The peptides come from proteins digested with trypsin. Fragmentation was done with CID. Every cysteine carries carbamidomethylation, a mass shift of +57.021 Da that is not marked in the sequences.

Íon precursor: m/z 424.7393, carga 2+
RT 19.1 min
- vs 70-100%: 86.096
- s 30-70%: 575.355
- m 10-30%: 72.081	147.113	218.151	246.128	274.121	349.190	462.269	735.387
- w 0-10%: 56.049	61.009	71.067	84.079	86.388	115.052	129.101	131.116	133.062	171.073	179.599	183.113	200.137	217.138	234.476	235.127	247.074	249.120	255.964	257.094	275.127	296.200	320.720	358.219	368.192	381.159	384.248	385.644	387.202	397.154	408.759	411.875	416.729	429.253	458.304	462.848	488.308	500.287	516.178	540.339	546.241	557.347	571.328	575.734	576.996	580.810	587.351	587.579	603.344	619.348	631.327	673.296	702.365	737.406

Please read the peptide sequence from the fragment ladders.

The neutral mass is 847.464 Da for the 2+ precursor at m/z 424.7393.

Start at 19.018 (water plus a proton) and follow the y series from the C-terminus:
y1 147.113: +128.095 = K
y2 218.151: +71.038 = A
y3 349.190: +131.039 = M
y4 462.269: +113.079 = L/I
y5 575.355: +113.086 = L/I
y6 735.387: +160.032 = C(+57.02)
Gap from the last y ion to MH+: 113.08 = L/I

b ions, from the N-terminus, starting at a proton (1.007):
b2 274.121: +273.114 = a gap consistent with C(+57.02) + L/I, or S + W
b3 387.202: +113.081 = L/I
b4 500.287: +113.085 = L/I
b5 631.327: +131.040 = M
b6 702.365: +71.038 = A
Last b ion to whole peptide (MH+, less water): 128.10 = K

Sequence matched: LCLIMAK (theoretical mass 847.466 Da). Note that the steps do not separate L from I.

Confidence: 99%
Fragment ions: [(147.113, "y1"), (218.151, "y2"), (349.190, "y3"), (462.269, "y4"), (575.355, "y5"), (735.387, "y6"), (368.192, "y6++"), (274.121, "b2"), (387.202, "b3"), (500.287, "b4"), (631.327, "b5"), (702.365, "b6"), (129.101, "y1-H2O"), (200.137, "y2-H2O"), (246.128, "a2"), (429.253, "LIMA internal"), (84.079, "Imm-K-NH3"), (86.096, "Imm-L/I")]